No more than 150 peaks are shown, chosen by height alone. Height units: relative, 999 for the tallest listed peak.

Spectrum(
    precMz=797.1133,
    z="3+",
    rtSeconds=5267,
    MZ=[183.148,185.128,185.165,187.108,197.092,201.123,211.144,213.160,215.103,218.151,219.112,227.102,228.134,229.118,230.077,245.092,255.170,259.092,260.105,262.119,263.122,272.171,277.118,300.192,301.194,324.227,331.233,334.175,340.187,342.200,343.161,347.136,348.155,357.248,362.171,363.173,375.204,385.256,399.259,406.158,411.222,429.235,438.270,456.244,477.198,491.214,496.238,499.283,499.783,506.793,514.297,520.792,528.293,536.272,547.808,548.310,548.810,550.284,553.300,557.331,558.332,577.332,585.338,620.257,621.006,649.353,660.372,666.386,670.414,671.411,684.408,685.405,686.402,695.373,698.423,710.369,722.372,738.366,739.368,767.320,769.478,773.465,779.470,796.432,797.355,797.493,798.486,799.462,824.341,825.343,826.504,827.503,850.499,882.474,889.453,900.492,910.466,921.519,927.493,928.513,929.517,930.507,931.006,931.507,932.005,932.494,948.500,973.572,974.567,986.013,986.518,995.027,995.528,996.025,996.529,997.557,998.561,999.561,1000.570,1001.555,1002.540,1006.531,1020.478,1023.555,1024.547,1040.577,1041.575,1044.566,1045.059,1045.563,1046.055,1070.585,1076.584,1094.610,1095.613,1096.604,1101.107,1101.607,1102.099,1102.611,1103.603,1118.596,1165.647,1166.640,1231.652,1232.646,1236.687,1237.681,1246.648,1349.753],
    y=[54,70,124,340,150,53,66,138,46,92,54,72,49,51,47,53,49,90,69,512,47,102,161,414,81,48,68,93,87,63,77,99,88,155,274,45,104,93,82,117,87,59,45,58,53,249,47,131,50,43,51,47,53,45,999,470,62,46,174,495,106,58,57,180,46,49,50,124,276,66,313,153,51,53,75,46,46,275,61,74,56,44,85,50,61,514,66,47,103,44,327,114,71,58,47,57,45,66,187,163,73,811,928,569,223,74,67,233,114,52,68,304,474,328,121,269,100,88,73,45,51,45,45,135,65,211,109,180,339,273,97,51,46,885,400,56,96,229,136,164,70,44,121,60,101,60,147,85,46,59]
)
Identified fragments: 245.092 -> b2-NH3, 262.119 -> b2, 263.122 -> b2+i, 300.192 -> y5^2, 324.227 -> internal LPI, 340.187 -> internal LEP, 342.200 -> internal DII, 343.161 -> internal LND, 357.248 -> y3, 375.204 -> b3, 438.270 -> internal NLPI, 456.244 -> internal ILND, 496.238 -> internal PPTAE, 499.283 -> y9^2, 499.783 -> y9^2+i, 547.808 -> y10^2, 548.310 -> y10^2+i, 548.810 -> y10^2+2i, 553.300 -> internal PILND, 585.338 -> b5, 666.386 -> y13-H2O^2, 698.423 -> b6, 799.462 -> y7, 910.466 -> b8-NH3, 927.493 -> b8, 997.557 -> y9, 998.561 -> y9+i, 999.561 -> y9+2i, 1000.570 -> y9+3i, 1023.555 -> b9-NH3, 1040.577 -> b9, 1041.575 -> b9+i, 1094.610 -> y10, 1095.613 -> y10+i, 1165.647 -> y11, 1236.687 -> y12, 1237.681 -> y12+i
Peptide: FNLPILNDIIAAPPTAELEPLK
Confidence in the match: good, 90%
Chemical formula: C112H181N25O32
Calculated monoisotopic mass: 2388.3304 Da
Precursor mass error: -5.2 ppm
Matched intensity: 31%
Bond coverage: 13 of 21
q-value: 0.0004
Protein: Glutamine-dependent NAD(+) synthetase (PSYICH_LOCUS4963, A0A9P0GBB6)
Taxon: Psylliodes chrysocephalus
Precursor neutral mass: 2388.318 Da
Residues the ladder does not order: F1-N2, P4-I5, N7-D8, P14-T15, A16-E17, L18-E19, P20-K22

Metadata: The sample was sourced from Psylliodes chrysocephalus. Sample conditions: material: whole body, adult females (pool of 4). Enzymatic digestion was performed using trypsin. Mass spectrometer: Q Exactive. Fragmentation method: HCD.